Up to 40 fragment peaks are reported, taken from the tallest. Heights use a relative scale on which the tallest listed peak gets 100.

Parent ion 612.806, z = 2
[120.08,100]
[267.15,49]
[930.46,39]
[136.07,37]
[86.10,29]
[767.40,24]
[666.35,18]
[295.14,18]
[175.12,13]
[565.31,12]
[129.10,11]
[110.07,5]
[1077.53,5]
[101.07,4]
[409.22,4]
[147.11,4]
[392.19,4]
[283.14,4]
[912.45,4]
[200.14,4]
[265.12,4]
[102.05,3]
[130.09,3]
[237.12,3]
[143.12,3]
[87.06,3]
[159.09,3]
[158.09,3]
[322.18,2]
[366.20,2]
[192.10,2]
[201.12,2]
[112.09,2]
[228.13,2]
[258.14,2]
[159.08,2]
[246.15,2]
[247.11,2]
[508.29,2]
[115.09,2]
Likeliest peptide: FFYTTGVYAR (confidence 0.99)
Modifications: none; Chemical formula: C60H81N13O15; Theoretical neutral mass: 1223.5975 Da; Matched intensity: 80%; Cleavages seen: 9 of 9; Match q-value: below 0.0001
Peak annotations: 112.09 = imm R-NH3, 120.08 = imm F, 136.07 = imm Y, 158.09 = y(1)-NH3, 159.08 = TG internal, 175.12 = y(1), 237.12 = YT-CO internal, 246.15 = y(2), 247.11 = YT-H2O internal, 258.14 = TGV internal, 265.12 = YT internal, 267.15 = a(2), 295.14 = b(2), 392.19 = y(3)-NH3, 409.22 = y(3), 508.29 = y(4), 565.31 = y(5), 666.35 = y(6), 767.40 = y(7), 912.45 = y(8)-H2O, 930.46 = y(8), 1077.53 = y(9)

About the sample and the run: Sample from Phaeodactylum tricornutum. The sample: material: cells. Digestion of the proteins employed trypsin. Acquisition was done on Q Exactive Plus.